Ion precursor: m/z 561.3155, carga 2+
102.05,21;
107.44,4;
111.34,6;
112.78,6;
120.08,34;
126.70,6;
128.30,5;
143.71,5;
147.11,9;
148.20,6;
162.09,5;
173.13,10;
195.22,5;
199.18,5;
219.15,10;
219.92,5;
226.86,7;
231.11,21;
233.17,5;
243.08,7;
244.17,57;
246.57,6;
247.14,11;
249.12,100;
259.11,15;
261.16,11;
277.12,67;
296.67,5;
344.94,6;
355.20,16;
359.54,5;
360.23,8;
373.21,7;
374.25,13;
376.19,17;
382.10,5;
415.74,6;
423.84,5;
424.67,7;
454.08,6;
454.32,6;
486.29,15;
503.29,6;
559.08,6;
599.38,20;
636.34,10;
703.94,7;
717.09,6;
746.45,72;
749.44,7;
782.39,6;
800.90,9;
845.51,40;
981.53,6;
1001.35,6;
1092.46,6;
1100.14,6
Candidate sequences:
1. [+42.0106]-SFVFILEPK (very strong)
Calculated monoisotopic mass: 1120.6168 Da
Precursor mass error: -0.4 ppm
From protein: 1-phosphatidylinositol 4,5-bisphosphate phosphodiesterase gamma-2 (PLCG2, P16885)
Position in protein: 871-879
Precursor neutral mass: 1120.616 Da
Stretches of unproven order: S1-F2
Explained peaks: 102.05 [a1] | 120.08 [imm(F)] | 147.11 [y1] | 219.15 [FV-CO internal] | 233.17 [FI-CO internal] | 244.17 [y2] | 247.14 [FV internal] | 249.12 [a2] | 259.11 [b2-H2O] | 261.16 [FI internal] | 277.12 [b2] | 355.20 [y3-H2O] | 360.23 [VFI internal] | 373.21 [y3] | 374.25 [FIL internal] | 376.19 [b3] | 486.29 [y4] | 599.38 [y5] | 636.34 [b5] | 746.45 [y6] | 749.44 [b6] | 845.51 [y7]

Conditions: Species of origin: Homo sapiens. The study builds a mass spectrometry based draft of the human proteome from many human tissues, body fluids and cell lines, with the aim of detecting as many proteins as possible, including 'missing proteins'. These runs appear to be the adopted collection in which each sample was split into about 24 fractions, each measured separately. Digest: trypsin. Fragmentation was carried out by HCD.